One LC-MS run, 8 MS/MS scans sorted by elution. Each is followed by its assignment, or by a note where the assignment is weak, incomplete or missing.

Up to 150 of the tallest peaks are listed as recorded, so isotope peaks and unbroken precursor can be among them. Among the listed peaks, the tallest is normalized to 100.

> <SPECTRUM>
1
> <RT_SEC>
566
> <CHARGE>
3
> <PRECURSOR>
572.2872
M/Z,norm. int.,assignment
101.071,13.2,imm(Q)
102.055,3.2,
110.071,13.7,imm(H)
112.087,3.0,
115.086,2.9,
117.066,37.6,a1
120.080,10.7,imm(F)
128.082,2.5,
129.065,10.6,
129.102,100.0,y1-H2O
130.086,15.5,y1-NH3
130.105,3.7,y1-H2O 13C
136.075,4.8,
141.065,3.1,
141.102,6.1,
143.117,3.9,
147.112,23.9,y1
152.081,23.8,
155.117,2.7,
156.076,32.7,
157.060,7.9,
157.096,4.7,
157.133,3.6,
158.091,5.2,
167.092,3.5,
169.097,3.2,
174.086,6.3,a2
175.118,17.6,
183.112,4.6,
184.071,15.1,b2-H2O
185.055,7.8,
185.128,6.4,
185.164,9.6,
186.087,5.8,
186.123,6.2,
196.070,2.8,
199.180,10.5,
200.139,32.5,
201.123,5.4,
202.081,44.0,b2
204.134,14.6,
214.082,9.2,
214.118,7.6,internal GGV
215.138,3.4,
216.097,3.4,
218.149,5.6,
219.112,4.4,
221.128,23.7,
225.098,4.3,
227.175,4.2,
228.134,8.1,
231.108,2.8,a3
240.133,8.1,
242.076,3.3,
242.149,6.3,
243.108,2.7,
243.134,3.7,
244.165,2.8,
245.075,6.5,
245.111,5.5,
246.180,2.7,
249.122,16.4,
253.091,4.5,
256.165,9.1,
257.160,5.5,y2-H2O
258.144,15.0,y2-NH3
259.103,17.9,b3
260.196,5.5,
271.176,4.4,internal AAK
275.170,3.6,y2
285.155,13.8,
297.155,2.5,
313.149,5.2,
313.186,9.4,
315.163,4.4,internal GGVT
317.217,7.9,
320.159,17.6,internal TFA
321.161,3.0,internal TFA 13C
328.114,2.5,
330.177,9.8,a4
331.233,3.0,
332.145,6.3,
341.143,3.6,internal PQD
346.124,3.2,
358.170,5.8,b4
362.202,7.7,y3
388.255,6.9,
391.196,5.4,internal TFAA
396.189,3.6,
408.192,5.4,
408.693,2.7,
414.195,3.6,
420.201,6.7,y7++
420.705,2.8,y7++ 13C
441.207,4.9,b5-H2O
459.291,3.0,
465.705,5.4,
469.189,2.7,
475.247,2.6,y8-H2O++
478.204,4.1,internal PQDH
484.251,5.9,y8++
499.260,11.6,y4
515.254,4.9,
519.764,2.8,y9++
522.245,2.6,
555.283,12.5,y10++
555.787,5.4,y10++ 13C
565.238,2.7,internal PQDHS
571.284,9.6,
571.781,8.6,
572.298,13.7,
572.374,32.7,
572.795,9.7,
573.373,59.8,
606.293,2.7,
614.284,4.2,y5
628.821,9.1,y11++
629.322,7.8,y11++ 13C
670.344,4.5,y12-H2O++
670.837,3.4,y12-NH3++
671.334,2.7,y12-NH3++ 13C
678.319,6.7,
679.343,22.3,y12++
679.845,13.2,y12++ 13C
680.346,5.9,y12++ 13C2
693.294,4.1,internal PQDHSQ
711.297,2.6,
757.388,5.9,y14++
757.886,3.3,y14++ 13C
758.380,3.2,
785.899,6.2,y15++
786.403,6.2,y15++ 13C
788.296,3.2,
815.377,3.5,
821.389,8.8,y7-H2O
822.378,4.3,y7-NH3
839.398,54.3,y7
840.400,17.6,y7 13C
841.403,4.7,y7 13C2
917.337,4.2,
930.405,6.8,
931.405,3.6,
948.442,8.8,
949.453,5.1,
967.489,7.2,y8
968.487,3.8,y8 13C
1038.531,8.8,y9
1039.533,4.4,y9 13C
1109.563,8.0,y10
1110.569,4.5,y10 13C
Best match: [+57.0215]-SGGVTFAAKPQDHSQK
Match probability: 85%
Modifications: carbamidomethylation on the N-terminus
Monoisotopic mass: 1713.8434 Da
Explained intensity: 50%

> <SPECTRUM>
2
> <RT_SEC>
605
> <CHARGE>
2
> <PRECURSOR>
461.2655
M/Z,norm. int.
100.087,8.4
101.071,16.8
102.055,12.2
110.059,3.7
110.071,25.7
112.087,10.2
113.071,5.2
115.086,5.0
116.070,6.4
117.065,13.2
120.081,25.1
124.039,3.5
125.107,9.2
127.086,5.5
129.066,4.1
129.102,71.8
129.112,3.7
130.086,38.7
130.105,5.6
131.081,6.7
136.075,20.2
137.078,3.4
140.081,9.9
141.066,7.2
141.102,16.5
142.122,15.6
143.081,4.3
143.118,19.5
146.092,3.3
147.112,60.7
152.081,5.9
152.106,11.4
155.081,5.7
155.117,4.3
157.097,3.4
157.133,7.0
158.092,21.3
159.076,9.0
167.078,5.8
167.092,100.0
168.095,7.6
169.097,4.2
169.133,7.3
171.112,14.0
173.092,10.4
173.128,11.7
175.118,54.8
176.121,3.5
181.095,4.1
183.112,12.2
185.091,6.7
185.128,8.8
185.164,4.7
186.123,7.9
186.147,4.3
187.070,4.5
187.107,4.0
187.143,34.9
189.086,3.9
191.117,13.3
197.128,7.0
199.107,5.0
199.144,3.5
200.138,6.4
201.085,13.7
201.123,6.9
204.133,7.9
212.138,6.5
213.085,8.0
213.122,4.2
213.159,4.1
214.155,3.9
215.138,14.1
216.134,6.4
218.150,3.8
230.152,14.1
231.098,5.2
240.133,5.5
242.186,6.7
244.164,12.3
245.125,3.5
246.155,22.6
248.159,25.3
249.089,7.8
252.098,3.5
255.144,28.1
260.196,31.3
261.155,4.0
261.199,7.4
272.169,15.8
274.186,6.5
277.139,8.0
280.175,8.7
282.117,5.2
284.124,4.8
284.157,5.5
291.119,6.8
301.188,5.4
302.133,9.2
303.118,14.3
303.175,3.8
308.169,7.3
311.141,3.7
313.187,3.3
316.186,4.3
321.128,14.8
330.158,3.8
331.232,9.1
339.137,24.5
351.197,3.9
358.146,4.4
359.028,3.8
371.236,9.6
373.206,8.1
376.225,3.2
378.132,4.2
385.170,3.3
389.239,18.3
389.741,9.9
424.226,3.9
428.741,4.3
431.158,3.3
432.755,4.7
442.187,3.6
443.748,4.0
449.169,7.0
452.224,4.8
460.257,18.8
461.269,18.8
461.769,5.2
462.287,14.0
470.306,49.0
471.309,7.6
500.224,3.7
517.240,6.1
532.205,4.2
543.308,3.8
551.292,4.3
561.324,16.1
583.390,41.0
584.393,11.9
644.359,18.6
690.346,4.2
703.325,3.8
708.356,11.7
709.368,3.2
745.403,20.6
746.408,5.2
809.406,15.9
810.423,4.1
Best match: not identified

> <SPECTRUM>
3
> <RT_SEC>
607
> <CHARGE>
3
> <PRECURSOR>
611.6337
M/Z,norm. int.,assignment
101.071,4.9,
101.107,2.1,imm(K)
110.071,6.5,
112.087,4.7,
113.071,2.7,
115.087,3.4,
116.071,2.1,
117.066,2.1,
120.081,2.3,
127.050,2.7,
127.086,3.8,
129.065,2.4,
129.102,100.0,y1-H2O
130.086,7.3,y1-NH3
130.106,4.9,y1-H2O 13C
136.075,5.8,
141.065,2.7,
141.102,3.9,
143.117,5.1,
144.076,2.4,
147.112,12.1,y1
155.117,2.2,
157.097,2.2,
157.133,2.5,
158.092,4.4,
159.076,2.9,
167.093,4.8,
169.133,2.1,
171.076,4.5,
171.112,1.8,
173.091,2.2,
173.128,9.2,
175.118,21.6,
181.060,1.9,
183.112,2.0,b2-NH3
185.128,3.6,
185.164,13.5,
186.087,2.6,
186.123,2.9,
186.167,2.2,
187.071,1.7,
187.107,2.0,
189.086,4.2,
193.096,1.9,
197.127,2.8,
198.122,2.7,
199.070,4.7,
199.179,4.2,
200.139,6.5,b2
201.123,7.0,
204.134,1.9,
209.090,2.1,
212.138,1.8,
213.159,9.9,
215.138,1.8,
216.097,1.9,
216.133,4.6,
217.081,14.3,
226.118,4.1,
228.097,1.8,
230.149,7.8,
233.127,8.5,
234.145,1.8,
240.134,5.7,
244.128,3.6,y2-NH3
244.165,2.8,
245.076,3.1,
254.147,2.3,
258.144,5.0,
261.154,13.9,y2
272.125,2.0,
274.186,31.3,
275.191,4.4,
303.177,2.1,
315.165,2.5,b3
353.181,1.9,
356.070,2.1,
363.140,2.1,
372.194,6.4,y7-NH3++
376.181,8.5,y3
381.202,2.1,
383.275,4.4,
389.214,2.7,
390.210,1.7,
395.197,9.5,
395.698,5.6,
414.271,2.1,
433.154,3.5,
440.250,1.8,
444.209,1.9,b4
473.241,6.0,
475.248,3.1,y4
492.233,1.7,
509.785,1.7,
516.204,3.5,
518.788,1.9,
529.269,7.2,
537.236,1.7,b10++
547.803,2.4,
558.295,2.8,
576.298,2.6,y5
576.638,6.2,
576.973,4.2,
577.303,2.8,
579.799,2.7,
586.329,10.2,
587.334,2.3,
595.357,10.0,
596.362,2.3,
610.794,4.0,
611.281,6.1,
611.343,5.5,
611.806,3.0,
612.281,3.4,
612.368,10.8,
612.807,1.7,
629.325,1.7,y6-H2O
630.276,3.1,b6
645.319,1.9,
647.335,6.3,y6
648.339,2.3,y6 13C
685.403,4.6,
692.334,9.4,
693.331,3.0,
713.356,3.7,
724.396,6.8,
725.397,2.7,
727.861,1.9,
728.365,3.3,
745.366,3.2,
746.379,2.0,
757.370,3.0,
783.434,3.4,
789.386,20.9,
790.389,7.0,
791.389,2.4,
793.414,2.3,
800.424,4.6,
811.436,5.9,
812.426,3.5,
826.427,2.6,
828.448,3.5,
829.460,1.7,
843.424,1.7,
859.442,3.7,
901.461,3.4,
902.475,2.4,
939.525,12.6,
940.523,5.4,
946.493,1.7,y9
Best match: AKDEADEKDAIATVN[+0.9840]NK
Match probability: 85%
Modifications: deamidation on N15
Monoisotopic mass: 1831.8800 Da
Explained intensity: 25%

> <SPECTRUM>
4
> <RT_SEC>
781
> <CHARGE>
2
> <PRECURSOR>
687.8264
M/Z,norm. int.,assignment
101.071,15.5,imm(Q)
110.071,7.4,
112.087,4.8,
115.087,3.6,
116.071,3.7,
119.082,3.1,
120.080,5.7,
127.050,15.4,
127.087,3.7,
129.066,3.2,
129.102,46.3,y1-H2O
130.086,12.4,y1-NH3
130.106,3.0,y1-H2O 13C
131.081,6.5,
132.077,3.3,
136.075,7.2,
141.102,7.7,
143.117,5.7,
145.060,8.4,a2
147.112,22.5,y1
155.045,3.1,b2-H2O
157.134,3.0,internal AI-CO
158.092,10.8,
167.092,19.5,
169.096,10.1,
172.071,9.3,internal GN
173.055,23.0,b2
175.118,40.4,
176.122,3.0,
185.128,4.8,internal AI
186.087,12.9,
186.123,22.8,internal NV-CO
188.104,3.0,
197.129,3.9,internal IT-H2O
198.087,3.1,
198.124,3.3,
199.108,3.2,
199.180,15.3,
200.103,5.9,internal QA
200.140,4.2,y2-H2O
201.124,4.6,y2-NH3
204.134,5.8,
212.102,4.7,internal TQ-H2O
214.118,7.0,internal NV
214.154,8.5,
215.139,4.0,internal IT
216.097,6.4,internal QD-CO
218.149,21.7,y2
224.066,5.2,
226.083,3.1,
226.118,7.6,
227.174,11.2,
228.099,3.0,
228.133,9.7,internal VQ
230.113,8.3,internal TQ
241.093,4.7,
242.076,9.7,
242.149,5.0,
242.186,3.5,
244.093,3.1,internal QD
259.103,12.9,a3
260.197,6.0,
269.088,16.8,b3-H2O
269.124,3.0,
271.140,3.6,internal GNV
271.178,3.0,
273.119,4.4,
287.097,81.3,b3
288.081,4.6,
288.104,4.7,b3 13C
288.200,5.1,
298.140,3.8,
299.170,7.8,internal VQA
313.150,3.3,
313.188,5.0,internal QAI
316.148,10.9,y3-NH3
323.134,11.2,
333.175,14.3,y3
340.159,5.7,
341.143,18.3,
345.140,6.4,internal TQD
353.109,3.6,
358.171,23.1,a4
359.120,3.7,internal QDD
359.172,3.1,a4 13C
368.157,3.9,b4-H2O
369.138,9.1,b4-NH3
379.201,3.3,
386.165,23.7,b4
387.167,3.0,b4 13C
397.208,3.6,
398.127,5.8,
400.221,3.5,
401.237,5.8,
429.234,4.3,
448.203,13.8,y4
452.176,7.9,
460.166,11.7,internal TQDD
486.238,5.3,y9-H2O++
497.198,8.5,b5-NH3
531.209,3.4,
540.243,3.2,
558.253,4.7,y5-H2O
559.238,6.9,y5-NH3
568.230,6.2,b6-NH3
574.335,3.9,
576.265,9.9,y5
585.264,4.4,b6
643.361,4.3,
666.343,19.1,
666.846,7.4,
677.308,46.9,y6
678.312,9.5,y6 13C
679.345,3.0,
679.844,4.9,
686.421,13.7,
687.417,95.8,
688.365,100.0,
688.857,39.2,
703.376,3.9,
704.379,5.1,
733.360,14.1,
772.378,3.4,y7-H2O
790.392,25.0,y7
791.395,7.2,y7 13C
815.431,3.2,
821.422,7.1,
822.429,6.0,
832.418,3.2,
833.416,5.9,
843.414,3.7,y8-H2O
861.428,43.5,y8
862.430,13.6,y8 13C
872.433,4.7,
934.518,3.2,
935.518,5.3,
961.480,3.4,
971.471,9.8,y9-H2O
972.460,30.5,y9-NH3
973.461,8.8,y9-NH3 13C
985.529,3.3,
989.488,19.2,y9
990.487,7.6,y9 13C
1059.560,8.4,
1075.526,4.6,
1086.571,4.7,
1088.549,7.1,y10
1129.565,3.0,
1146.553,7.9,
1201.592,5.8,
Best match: N[+0.9840]GNVQAITQDDAK
Match probability: 90%
Other candidates: NGN[+0.9840]VQAITQDDAK - 5%
The doubt is over which residue is modified.
Modifications: deamidation on N1
Monoisotopic mass: 1373.6423 Da
Explained intensity: 51%

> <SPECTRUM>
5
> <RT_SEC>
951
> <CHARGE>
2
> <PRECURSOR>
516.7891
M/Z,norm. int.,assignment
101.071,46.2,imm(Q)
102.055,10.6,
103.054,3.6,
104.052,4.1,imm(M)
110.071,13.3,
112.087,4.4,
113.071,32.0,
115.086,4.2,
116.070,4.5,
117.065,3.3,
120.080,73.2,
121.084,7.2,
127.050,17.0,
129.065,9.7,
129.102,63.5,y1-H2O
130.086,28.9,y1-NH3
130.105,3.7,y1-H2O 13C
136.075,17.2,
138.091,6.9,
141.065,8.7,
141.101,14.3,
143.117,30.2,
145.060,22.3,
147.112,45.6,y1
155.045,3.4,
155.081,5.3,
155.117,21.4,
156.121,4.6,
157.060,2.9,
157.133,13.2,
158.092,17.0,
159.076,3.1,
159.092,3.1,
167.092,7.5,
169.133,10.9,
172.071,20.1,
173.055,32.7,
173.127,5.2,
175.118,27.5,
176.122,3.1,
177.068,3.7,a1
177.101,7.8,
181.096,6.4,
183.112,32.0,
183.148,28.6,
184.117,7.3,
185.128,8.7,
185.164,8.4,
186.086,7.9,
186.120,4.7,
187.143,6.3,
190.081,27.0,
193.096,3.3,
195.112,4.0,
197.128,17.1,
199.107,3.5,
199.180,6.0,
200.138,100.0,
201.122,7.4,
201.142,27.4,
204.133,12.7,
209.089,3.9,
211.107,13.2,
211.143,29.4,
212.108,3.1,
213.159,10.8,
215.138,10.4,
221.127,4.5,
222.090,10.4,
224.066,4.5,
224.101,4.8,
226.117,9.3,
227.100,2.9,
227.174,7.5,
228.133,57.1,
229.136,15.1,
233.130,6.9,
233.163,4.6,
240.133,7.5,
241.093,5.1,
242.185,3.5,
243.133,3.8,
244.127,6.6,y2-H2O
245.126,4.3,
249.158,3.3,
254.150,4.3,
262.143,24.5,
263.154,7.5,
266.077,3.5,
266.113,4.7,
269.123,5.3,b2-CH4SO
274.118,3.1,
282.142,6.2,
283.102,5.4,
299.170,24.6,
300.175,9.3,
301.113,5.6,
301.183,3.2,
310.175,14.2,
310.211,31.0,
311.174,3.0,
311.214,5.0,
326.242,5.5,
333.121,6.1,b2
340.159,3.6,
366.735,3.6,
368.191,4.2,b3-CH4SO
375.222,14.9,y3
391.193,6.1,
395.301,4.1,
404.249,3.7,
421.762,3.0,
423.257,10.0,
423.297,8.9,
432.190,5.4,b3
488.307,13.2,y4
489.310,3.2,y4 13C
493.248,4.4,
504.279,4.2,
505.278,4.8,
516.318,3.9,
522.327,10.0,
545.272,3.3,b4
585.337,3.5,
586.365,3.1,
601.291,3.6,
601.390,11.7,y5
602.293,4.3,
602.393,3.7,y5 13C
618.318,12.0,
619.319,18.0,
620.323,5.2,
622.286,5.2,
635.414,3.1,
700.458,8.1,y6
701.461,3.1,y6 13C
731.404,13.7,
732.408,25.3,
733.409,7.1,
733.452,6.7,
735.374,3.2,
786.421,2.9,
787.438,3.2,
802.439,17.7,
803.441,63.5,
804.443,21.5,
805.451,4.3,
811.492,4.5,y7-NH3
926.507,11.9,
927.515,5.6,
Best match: [+57.0215]-M[+15.9949]QVILLDK
Match probability: 40%

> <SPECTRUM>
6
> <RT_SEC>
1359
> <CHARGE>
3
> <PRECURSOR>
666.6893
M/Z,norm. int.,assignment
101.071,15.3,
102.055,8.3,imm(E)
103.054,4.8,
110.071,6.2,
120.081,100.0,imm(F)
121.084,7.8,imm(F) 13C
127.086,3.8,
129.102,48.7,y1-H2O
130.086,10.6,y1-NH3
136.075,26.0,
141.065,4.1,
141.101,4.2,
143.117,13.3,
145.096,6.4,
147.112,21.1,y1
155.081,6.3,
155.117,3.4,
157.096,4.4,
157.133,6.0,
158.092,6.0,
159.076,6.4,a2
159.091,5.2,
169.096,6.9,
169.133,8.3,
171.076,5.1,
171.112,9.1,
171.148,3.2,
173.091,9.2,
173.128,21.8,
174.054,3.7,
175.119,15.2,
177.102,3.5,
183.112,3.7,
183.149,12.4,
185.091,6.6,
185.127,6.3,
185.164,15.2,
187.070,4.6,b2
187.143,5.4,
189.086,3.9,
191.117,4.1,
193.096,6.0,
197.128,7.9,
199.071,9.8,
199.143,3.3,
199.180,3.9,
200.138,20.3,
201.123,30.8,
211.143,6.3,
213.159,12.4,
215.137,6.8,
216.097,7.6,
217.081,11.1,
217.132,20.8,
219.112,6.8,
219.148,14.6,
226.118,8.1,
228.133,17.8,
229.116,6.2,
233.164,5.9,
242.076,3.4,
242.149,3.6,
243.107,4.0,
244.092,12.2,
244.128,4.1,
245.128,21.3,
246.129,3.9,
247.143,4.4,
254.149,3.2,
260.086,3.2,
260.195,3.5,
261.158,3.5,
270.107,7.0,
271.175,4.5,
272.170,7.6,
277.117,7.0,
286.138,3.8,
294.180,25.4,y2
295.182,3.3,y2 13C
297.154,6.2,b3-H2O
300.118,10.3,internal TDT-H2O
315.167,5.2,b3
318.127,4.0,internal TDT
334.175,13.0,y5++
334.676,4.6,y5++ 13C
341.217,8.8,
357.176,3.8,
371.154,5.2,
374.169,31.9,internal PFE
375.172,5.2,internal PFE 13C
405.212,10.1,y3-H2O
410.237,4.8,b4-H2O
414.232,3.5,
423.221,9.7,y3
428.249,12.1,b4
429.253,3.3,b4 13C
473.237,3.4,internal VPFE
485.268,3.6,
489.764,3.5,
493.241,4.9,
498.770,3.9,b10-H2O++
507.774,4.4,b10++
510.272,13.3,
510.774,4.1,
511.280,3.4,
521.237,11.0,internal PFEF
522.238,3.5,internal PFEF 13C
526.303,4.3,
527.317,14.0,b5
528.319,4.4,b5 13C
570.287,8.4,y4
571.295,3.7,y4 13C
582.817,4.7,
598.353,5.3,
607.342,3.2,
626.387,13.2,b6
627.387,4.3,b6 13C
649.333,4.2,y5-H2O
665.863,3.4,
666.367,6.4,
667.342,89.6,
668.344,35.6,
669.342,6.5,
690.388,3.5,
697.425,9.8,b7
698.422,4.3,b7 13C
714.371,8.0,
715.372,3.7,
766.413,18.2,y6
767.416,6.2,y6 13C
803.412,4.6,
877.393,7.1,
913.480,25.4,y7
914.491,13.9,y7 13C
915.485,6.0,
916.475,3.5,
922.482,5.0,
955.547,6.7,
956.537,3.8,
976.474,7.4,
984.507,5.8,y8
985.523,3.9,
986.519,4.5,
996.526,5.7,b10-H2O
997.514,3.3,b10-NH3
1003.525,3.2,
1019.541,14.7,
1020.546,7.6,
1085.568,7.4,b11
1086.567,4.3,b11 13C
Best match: ADKLVVATDTAFVPFEFK
Match probability: 99%
Modifications: none
Monoisotopic mass: 1997.0510 Da
Explained intensity: 38%
Peptide ends: one end was not made by the enzyme

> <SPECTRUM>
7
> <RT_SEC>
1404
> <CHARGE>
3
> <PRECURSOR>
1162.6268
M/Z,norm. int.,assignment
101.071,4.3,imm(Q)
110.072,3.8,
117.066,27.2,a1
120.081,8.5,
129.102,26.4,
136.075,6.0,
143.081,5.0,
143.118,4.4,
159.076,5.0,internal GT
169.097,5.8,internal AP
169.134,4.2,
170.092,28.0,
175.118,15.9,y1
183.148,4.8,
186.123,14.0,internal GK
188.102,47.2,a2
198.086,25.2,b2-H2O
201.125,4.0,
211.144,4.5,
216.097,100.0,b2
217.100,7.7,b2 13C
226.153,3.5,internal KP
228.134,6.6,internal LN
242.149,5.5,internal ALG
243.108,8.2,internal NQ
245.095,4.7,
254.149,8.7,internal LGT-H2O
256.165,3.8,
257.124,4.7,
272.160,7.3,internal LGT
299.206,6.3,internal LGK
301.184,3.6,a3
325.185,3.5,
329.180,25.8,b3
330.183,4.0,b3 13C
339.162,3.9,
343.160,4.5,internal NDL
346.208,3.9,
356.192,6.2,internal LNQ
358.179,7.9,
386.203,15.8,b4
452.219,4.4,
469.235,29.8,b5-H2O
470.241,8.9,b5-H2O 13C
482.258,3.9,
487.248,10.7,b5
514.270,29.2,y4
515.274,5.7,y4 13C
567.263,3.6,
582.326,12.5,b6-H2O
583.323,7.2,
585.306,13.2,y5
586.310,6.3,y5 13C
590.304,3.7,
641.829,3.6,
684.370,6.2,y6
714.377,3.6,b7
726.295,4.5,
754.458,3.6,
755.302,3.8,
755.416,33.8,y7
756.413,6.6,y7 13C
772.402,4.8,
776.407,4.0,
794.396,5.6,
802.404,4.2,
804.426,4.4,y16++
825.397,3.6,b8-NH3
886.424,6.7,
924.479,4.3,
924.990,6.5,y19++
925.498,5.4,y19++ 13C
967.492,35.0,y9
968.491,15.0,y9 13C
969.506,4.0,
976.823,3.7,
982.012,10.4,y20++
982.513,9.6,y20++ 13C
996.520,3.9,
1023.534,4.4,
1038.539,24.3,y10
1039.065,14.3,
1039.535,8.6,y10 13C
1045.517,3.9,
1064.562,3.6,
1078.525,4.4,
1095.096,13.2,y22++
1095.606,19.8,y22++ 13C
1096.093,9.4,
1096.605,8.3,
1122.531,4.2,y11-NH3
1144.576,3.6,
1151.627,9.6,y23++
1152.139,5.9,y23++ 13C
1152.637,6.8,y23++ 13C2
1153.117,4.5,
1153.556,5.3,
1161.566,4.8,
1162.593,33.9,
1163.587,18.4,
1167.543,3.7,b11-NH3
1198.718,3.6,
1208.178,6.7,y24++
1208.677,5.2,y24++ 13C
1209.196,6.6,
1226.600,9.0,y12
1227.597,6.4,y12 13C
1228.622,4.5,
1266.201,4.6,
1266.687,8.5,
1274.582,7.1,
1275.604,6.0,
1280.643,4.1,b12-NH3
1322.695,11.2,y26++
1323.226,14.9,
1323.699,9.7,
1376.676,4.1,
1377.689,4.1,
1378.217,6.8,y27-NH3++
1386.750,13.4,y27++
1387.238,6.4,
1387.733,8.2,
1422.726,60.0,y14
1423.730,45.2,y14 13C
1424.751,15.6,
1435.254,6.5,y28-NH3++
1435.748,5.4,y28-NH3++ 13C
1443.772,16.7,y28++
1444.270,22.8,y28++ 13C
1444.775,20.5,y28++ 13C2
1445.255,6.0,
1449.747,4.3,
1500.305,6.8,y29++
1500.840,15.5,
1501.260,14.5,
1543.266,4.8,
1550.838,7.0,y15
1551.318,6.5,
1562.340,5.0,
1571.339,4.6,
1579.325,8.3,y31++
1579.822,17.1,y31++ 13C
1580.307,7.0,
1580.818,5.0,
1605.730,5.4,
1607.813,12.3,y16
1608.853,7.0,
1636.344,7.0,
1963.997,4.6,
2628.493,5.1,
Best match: [+57.0215]-SALGTLNQNDLLLLNGALGKPVSTAPDAVAPQNR
Match probability: 70%

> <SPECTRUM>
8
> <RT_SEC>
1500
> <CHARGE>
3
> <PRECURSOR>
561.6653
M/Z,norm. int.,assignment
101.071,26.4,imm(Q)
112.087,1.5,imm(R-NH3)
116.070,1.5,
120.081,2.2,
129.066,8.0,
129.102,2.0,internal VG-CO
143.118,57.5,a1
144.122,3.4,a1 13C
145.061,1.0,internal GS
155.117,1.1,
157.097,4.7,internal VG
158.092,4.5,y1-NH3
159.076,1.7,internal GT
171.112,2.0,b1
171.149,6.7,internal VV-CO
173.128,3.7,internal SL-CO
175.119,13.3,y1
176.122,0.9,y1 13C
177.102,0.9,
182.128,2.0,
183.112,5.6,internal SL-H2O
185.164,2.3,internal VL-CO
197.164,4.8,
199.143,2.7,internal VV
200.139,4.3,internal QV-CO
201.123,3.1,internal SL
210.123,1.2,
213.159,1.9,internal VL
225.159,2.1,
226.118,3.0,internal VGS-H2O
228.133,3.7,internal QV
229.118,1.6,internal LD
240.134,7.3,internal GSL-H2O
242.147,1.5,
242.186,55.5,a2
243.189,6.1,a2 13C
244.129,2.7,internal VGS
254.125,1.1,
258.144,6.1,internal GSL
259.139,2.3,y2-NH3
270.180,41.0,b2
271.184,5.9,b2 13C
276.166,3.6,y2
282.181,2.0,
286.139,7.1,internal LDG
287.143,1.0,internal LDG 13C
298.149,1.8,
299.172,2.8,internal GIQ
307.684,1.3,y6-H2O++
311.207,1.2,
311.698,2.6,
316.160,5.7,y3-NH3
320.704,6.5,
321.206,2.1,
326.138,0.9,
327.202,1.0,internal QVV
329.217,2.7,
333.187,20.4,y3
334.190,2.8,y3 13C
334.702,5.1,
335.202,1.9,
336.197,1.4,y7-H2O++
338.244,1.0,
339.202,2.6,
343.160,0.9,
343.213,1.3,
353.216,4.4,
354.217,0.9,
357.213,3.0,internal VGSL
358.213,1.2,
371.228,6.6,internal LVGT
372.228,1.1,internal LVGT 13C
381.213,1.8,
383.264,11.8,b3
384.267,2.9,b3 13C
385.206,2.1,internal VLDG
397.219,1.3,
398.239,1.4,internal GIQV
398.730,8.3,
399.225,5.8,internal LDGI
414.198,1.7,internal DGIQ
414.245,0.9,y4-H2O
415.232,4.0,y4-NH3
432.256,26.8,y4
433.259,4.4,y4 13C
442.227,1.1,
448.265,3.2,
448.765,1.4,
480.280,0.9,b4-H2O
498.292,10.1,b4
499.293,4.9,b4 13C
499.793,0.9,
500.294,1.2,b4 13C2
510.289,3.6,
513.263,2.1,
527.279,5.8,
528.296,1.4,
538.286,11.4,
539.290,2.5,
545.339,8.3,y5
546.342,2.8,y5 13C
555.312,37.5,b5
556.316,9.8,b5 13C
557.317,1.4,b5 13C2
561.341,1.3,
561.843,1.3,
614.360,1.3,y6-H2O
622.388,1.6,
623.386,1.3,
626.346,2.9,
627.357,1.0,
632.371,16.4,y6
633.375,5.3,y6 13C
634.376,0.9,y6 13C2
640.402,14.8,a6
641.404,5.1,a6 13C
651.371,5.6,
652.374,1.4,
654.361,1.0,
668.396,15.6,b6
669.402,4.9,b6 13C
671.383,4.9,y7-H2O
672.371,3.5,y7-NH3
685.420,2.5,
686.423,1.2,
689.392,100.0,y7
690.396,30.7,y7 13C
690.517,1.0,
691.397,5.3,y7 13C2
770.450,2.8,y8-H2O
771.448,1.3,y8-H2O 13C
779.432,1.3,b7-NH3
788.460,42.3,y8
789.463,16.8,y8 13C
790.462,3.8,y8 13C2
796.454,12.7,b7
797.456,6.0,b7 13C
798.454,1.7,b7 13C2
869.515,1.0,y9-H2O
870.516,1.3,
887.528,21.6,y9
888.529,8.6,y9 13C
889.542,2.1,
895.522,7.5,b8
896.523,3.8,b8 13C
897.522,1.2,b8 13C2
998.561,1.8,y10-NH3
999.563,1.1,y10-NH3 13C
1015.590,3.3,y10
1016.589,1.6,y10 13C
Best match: [+57.0215]-LVLDGIQVVGSLVGTR
Match probability: 85%
Modifications: carbamidomethylation on the N-terminus
Monoisotopic mass: 1681.9727 Da
Explained intensity: 86%

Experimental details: The sample was digested using trypsin. Instrument and fragmentation method: Q Exactive HF, HCD.